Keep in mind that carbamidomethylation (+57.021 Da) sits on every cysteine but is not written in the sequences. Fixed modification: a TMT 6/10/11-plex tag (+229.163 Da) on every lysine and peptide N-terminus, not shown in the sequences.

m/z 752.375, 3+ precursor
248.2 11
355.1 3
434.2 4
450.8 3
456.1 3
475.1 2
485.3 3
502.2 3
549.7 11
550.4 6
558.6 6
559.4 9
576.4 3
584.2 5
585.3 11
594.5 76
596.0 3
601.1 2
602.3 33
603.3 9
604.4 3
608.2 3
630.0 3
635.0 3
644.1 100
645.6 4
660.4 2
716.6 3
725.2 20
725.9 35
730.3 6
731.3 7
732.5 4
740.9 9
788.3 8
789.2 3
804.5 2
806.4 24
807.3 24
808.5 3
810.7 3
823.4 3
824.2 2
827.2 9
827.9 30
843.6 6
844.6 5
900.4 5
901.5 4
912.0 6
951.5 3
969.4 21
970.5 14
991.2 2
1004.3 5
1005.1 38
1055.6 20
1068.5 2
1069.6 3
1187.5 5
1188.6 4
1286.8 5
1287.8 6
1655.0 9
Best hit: IEEELGSEAVYGFPAWTQ
Conf.: secure
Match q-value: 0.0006
From protein: phosphopyruvate hydratase (PAPYR_1396, A0SNX4)
Position in protein: 417-434
Organism: Paratrimastix pyriformis
Cleavage: one end was not made by the enzyme
Matched peaks:
y2: 248.2
y3: 434.2
y5: 602.3
y7: 806.4
y8: 969.4
y9: 1068.5
y15: 1655.0
b4: 730.3
b5: 843.6
b6: 900.4
b9: 1187.5
b9²⁺: 594.5
b10: 1286.8
b10²⁺: 644.1
b11²⁺: 725.9
b13²⁺: 827.9
y6-H2O: 731.3
y7-H2O: 788.3
y8-H2O: 951.5
b11-H2O²⁺: 716.6
y5-NH3 or b9-H2O²⁺: 585.3
y5 iso1: 603.3
y6-H2O iso1: 732.5
b5 iso1: 844.6
b6 iso1: 901.5
y8 iso1: 970.5
b9 iso1: 1188.6

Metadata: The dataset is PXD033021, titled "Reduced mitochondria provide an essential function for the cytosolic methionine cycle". Species of origin: Paratrimastix pyriformis. Conditions of this sample: material: cells; tmt channels: differential centrifugation subcellular fractions (LOPIT). Digestion protease: trypsin. The instrument was Orbitrap Fusion, and the fragmentation method was CID. The fragment scans are low resolution (about ±0.5 m/z).